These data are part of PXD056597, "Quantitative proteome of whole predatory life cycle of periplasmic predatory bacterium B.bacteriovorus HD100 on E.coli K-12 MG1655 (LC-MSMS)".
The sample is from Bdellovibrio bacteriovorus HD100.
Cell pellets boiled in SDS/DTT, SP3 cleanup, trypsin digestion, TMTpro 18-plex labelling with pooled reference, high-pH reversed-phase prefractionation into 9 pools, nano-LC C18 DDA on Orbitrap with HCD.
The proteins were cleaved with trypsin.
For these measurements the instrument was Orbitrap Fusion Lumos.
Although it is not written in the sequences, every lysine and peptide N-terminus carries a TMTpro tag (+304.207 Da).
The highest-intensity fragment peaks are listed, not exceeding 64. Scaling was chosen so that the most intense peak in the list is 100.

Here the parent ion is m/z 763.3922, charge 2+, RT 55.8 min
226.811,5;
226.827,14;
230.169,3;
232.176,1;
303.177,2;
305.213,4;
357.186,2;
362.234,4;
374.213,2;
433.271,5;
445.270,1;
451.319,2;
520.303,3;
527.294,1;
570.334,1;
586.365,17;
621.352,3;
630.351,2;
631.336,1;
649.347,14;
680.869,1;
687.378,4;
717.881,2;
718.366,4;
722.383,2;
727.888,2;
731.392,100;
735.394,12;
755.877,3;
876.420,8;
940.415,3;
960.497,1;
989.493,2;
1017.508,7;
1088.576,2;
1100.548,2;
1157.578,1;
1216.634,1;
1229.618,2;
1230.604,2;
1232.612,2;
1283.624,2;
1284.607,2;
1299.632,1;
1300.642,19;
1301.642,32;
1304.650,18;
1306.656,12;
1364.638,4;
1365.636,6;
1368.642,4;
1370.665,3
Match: GM(ox)GGAMDLVAGAR
Match confidence: 90%
Elemental formula: C56[13C]7H109N17[15N]2O20S2
Theoretical neutral mass: 1524.7713 Da
Explained intensity: 45%
Backbone bonds with an ion: 6 of 12
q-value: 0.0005
Peak identities:
303.18	y3
305.21	cleaved tag
357.19	y4-NH3
362.23	b1
374.21	y4
445.27	b2-CH4SO
586.37	y6
630.35	b5-CH4SO
731.39	precursor-CH4SO^2
876.42	b7-CH4SO
940.42	b7
960.50	y10
1017.51	y11
1088.58	b9-CH4SO
1100.55	y12-CH4SO
1216.63	b11-CH4SO